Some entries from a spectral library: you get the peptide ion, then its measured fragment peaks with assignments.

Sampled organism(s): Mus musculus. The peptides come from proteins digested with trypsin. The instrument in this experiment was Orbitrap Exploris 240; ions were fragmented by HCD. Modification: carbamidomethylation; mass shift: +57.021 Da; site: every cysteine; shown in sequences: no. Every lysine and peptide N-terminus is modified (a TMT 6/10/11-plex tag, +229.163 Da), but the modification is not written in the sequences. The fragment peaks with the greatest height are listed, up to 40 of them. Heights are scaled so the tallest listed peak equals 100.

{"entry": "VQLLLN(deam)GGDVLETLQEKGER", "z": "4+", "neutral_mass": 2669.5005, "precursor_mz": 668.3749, "ms2": [
  {"Mz": 136.074, "RelativeIntensity": 5},
  {"Mz": 173.053, "RelativeIntensity": 5, "ion": "N(deam)G internal"},
  {"Mz": 175.116, "RelativeIntensity": 8, "ion": "y1"},
  {"Mz": 229.148, "RelativeIntensity": 5},
  {"Mz": 230.074, "RelativeIntensity": 7, "ion": "N(deam)GG internal"},
  {"Mz": 230.166, "RelativeIntensity": 24, "ion": "cleaved tag"},
  {"Mz": 327.089, "RelativeIntensity": 5},
  {"Mz": 329.233, "RelativeIntensity": 13, "ion": "b1"},
  {"Mz": 345.099, "RelativeIntensity": 16, "ion": "N(deam)GGD internal"},
  {"Mz": 376.270, "RelativeIntensity": 16},
  {"Mz": 416.170, "RelativeIntensity": 5},
  {"Mz": 444.166, "RelativeIntensity": 6},
  {"Mz": 457.290, "RelativeIntensity": 70, "ion": "b2"},
  {"Mz": 539.329, "RelativeIntensity": 5},
  {"Mz": 540.334, "RelativeIntensity": 16},
  {"Mz": 542.378, "RelativeIntensity": 22, "ion": "a3"},
  {"Mz": 544.808, "RelativeIntensity": 5, "ion": "y7 2+"},
  {"Mz": 570.372, "RelativeIntensity": 100, "ion": "b3"},
  {"Mz": 595.331, "RelativeIntensity": 15, "ion": "y8 2+"},
  {"Mz": 650.381, "RelativeIntensity": 4},
  {"Mz": 655.461, "RelativeIntensity": 7, "ion": "a4"},
  {"Mz": 659.851, "RelativeIntensity": 19, "ion": "y9 2+"},
  {"Mz": 683.454, "RelativeIntensity": 62, "ion": "b4"},
  {"Mz": 716.391, "RelativeIntensity": 26, "ion": "y10 2+"},
  {"Mz": 718.428, "RelativeIntensity": 7, "ion": "y4"},
  {"Mz": 765.925, "RelativeIntensity": 18, "ion": "y11 2+"},
  {"Mz": 796.535, "RelativeIntensity": 10, "ion": "b5"},
  {"Mz": 823.438, "RelativeIntensity": 5, "ion": "y12 2+"},
  {"Mz": 851.947, "RelativeIntensity": 7, "ion": "y13 2+"},
  {"Mz": 880.458, "RelativeIntensity": 19, "ion": "y14 2+"},
  {"Mz": 929.459, "RelativeIntensity": 6, "ion": "y15-NH3 2+"},
  {"Mz": 937.970, "RelativeIntensity": 27, "ion": "y15 2+"},
  {"Mz": 958.501, "RelativeIntensity": 4, "ion": "y6-NH3"},
  {"Mz": 975.529, "RelativeIntensity": 5, "ion": "y6"},
  {"Mz": 994.511, "RelativeIntensity": 7, "ion": "y16 2+"},
  {"Mz": 1088.607, "RelativeIntensity": 7, "ion": "y7"},
  {"Mz": 1140.628, "RelativeIntensity": 5, "ion": "b9"},
  {"Mz": 1189.654, "RelativeIntensity": 10, "ion": "y8"},
  {"Mz": 1318.693, "RelativeIntensity": 10, "ion": "y9"},
  {"Mz": 1431.778, "RelativeIntensity": 8, "ion": "y10"}
]}
Probability correct: 0.99

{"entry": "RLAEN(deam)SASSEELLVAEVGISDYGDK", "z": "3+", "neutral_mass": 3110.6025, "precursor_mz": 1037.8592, "ms2": [
  {"Mz": 110.070, "RelativeIntensity": 8},
  {"Mz": 136.074, "RelativeIntensity": 10, "ion": "immonium Y"},
  {"Mz": 138.053, "RelativeIntensity": 10},
  {"Mz": 143.116, "RelativeIntensity": 8},
  {"Mz": 169.131, "RelativeIntensity": 7},
  {"Mz": 228.097, "RelativeIntensity": 8},
  {"Mz": 228.108, "RelativeIntensity": 19},
  {"Mz": 230.166, "RelativeIntensity": 46, "ion": "cleaved tag"},
  {"Mz": 248.177, "RelativeIntensity": 11},
  {"Mz": 343.249, "RelativeIntensity": 7},
  {"Mz": 376.270, "RelativeIntensity": 51, "ion": "y1"},
  {"Mz": 407.728, "RelativeIntensity": 25, "ion": "b5 2+"},
  {"Mz": 548.316, "RelativeIntensity": 20, "ion": "y3"},
  {"Mz": 638.313, "RelativeIntensity": 22, "ion": "b10 2+"},
  {"Mz": 641.372, "RelativeIntensity": 8},
  {"Mz": 688.834, "RelativeIntensity": 27},
  {"Mz": 702.338, "RelativeIntensity": 10},
  {"Mz": 702.832, "RelativeIntensity": 100, "ion": "b11 2+"},
  {"Mz": 711.377, "RelativeIntensity": 37, "ion": "y4"},
  {"Mz": 745.879, "RelativeIntensity": 7},
  {"Mz": 758.881, "RelativeIntensity": 12},
  {"Mz": 759.373, "RelativeIntensity": 81, "ion": "b12 2+"},
  {"Mz": 788.441, "RelativeIntensity": 7},
  {"Mz": 814.449, "RelativeIntensity": 33, "ion": "b5"},
  {"Mz": 815.916, "RelativeIntensity": 43, "ion": "b13 2+"},
  {"Mz": 826.399, "RelativeIntensity": 16, "ion": "y5"},
  {"Mz": 865.450, "RelativeIntensity": 12, "ion": "b14 2+"},
  {"Mz": 875.467, "RelativeIntensity": 24},
  {"Mz": 901.472, "RelativeIntensity": 8, "ion": "b6"},
  {"Mz": 913.429, "RelativeIntensity": 29, "ion": "y6"},
  {"Mz": 939.466, "RelativeIntensity": 17},
  {"Mz": 946.538, "RelativeIntensity": 8},
  {"Mz": 956.526, "RelativeIntensity": 8},
  {"Mz": 1026.514, "RelativeIntensity": 8, "ion": "y7"},
  {"Mz": 1083.531, "RelativeIntensity": 30, "ion": "y8"},
  {"Mz": 1182.600, "RelativeIntensity": 12, "ion": "y9"},
  {"Mz": 1311.646, "RelativeIntensity": 8, "ion": "y10"},
  {"Mz": 1404.661, "RelativeIntensity": 17, "ion": "b11"},
  {"Mz": 1518.742, "RelativeIntensity": 8},
  {"Mz": 1602.828, "RelativeIntensity": 7}
]}
Probability correct: 0.95

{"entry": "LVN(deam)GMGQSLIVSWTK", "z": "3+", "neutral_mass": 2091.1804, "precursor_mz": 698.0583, "ms2": [
  {"Mz": 112.408, "RelativeIntensity": 12},
  {"Mz": 120.079, "RelativeIntensity": 15},
  {"Mz": 157.665, "RelativeIntensity": 12},
  {"Mz": 159.089, "RelativeIntensity": 43, "ion": "immonium W"},
  {"Mz": 186.084, "RelativeIntensity": 15, "ion": "GQ internal"},
  {"Mz": 210.160, "RelativeIntensity": 12},
  {"Mz": 228.105, "RelativeIntensity": 31},
  {"Mz": 230.166, "RelativeIntensity": 78, "ion": "cleaved tag"},
  {"Mz": 238.078, "RelativeIntensity": 18},
  {"Mz": 255.105, "RelativeIntensity": 19},
  {"Mz": 285.156, "RelativeIntensity": 13},
  {"Mz": 343.248, "RelativeIntensity": 14, "ion": "b1"},
  {"Mz": 376.270, "RelativeIntensity": 77, "ion": "y1"},
  {"Mz": 442.315, "RelativeIntensity": 29, "ion": "b2"},
  {"Mz": 477.316, "RelativeIntensity": 100, "ion": "y2"},
  {"Mz": 491.248, "RelativeIntensity": 18},
  {"Mz": 500.253, "RelativeIntensity": 38},
  {"Mz": 509.258, "RelativeIntensity": 31},
  {"Mz": 550.225, "RelativeIntensity": 12},
  {"Mz": 557.339, "RelativeIntensity": 54, "ion": "b3"},
  {"Mz": 614.362, "RelativeIntensity": 85, "ion": "b4"},
  {"Mz": 663.393, "RelativeIntensity": 63, "ion": "y3"},
  {"Mz": 745.398, "RelativeIntensity": 89, "ion": "b5"},
  {"Mz": 750.422, "RelativeIntensity": 95, "ion": "y4"},
  {"Mz": 760.433, "RelativeIntensity": 12},
  {"Mz": 782.420, "RelativeIntensity": 13},
  {"Mz": 783.222, "RelativeIntensity": 13},
  {"Mz": 802.421, "RelativeIntensity": 35, "ion": "b6"},
  {"Mz": 849.487, "RelativeIntensity": 39, "ion": "y5"},
  {"Mz": 877.748, "RelativeIntensity": 13},
  {"Mz": 930.475, "RelativeIntensity": 21, "ion": "b7"},
  {"Mz": 962.573, "RelativeIntensity": 21, "ion": "y6"},
  {"Mz": 999.495, "RelativeIntensity": 63, "ion": "b8-H2O"},
  {"Mz": 1017.509, "RelativeIntensity": 41, "ion": "b8"},
  {"Mz": 1106.828, "RelativeIntensity": 14},
  {"Mz": 1112.574, "RelativeIntensity": 14, "ion": "b9-H2O"},
  {"Mz": 1130.591, "RelativeIntensity": 29, "ion": "b9"},
  {"Mz": 1131.589, "RelativeIntensity": 30, "ion": "b9 M+1"},
  {"Mz": 1301.854, "RelativeIntensity": 14},
  {"Mz": 1596.932, "RelativeIntensity": 13}
]}
Probability correct: 0.99

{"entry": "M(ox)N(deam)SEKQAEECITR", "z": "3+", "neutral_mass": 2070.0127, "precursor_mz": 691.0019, "ms2": [
  {"Mz": 133.041, "RelativeIntensity": 5, "ion": "immonium C(cam)"},
  {"Mz": 175.116, "RelativeIntensity": 21, "ion": "y1"},
  {"Mz": 230.166, "RelativeIntensity": 22, "ion": "cleaved tag"},
  {"Mz": 248.177, "RelativeIntensity": 4},
  {"Mz": 285.208, "RelativeIntensity": 5},
  {"Mz": 330.229, "RelativeIntensity": 5},
  {"Mz": 331.213, "RelativeIntensity": 11},
  {"Mz": 374.218, "RelativeIntensity": 10},
  {"Mz": 428.228, "RelativeIntensity": 39, "ion": "b2-CH4SO"},
  {"Mz": 492.225, "RelativeIntensity": 6, "ion": "b2"},
  {"Mz": 549.272, "RelativeIntensity": 9, "ion": "y4"},
  {"Mz": 565.308, "RelativeIntensity": 5},
  {"Mz": 600.825, "RelativeIntensity": 7},
  {"Mz": 663.665, "RelativeIntensity": 6},
  {"Mz": 665.347, "RelativeIntensity": 6},
  {"Mz": 669.669, "RelativeIntensity": 100, "ion": "prec-CH4SO 3+"},
  {"Mz": 678.312, "RelativeIntensity": 9, "ion": "y5"},
  {"Mz": 682.352, "RelativeIntensity": 6, "ion": "y9 2+"},
  {"Mz": 709.358, "RelativeIntensity": 5},
  {"Mz": 729.866, "RelativeIntensity": 10},
  {"Mz": 746.873, "RelativeIntensity": 5, "ion": "y10 2+"},
  {"Mz": 752.872, "RelativeIntensity": 10},
  {"Mz": 773.879, "RelativeIntensity": 4},
  {"Mz": 774.374, "RelativeIntensity": 8},
  {"Mz": 790.388, "RelativeIntensity": 54, "ion": "y11 2+"},
  {"Mz": 795.883, "RelativeIntensity": 8},
  {"Mz": 807.356, "RelativeIntensity": 4, "ion": "y6"},
  {"Mz": 809.879, "RelativeIntensity": 9},
  {"Mz": 824.895, "RelativeIntensity": 4},
  {"Mz": 847.901, "RelativeIntensity": 16, "ion": "y12 2+"},
  {"Mz": 878.390, "RelativeIntensity": 6, "ion": "y7"},
  {"Mz": 889.418, "RelativeIntensity": 7, "ion": "b11-H2O 2+"},
  {"Mz": 916.926, "RelativeIntensity": 6},
  {"Mz": 918.429, "RelativeIntensity": 6},
  {"Mz": 924.937, "RelativeIntensity": 13},
  {"Mz": 925.437, "RelativeIntensity": 18},
  {"Mz": 926.440, "RelativeIntensity": 26},
  {"Mz": 1006.445, "RelativeIntensity": 5, "ion": "y8"},
  {"Mz": 1421.641, "RelativeIntensity": 6},
  {"Mz": 1424.652, "RelativeIntensity": 7}
]}
Probability correct: 0.99